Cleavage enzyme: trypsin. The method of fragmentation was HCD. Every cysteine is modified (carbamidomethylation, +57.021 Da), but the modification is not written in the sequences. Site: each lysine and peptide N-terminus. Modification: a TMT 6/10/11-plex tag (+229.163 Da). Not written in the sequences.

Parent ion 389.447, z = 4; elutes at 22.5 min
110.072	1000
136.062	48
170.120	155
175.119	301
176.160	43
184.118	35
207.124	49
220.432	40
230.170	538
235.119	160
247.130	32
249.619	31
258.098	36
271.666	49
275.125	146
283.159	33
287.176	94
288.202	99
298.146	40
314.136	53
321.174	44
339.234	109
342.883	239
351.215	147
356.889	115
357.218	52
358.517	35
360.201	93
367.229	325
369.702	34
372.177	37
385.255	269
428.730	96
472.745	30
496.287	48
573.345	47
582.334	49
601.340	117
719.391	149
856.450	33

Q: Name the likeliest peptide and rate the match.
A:
1. HPHHHS(+79.97)QPLR	secure, 99%

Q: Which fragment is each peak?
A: immonium H = 110.072 | y1 = 175.119 | b1(2+) = 184.118 | int PH-CO = 207.124 | cleaved tag = 230.170 | int PH = 235.119 | int HH-CO = 247.130 | int HH = 275.125 | y2 = 288.202 | a1 = 339.234 | y6-H3PO4(2+) = 360.201 | b1 = 367.229 | b4(2+) = 369.702 | int PHH = 372.177 | y3 = 385.255 | y7-H3PO4(2+) = 428.730 | b6-H3PO4(2+) = 472.745 | y4-NH3 = 496.287 | a3 = 573.345 | y5-H3PO4 = 582.334 | b3 = 601.340 | y6-H3PO4 = 719.391 | y7-H3PO4 = 856.450